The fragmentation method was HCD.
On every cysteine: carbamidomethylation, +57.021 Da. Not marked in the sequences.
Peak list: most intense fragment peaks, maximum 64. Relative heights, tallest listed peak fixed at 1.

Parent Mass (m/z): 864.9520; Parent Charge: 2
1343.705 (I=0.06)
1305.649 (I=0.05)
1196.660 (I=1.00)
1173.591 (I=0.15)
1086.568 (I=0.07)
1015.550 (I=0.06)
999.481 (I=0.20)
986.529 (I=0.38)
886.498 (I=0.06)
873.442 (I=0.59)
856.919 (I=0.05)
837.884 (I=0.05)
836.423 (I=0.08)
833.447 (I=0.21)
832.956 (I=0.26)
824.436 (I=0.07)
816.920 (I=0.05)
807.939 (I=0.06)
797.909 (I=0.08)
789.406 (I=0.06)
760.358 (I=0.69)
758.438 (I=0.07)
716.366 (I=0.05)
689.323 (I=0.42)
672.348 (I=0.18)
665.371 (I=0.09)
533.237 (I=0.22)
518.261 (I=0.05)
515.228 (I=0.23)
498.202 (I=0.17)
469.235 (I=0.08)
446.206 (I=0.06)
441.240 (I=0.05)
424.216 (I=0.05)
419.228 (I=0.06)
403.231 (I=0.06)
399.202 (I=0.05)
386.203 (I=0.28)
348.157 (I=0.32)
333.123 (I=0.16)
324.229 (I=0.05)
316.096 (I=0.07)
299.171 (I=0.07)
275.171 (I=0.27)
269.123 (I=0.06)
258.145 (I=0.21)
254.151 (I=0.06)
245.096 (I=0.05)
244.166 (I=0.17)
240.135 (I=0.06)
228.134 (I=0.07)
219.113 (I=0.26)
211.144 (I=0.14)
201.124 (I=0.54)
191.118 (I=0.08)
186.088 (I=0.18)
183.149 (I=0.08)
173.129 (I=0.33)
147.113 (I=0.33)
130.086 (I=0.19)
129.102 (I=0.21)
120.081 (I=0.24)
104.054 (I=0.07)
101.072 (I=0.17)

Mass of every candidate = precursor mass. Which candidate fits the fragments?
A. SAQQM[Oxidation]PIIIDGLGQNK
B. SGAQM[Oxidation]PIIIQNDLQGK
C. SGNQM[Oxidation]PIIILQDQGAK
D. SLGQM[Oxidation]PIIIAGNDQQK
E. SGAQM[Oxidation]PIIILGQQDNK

Best fit: D

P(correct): 0.99
Peak labels: y1 at 147.11; y2 at 275.17; y3 at 403.23; y4 at 518.26; y6 at 689.32; y7 at 760.36; y8 at 873.44; y9 at 986.53; y11 at 1196.66; y12 at 1343.71; y12^2+ at 672.35; b2 at 201.12; b3 at 258.15; b4 at 386.20; b5 at 533.24; y1-H2O at 129.10; y1-NH3 at 130.09; b3-H2O at 240.14; b5-H2O at 515.23; a2 at 173.13; p-CH4SO^2+ at 832.96; PI-CO internal at 183.15; GQ internal at 186.09; PI internal at 211.14; M[Oxidation]P internal at 245.10; LGQ internal at 299.17; PII internal at 324.23; GQM[Oxidation] internal at 333.12; LGQM[Oxidation] internal at 446.21; Imm-Q at 101.07; Imm-M at 104.05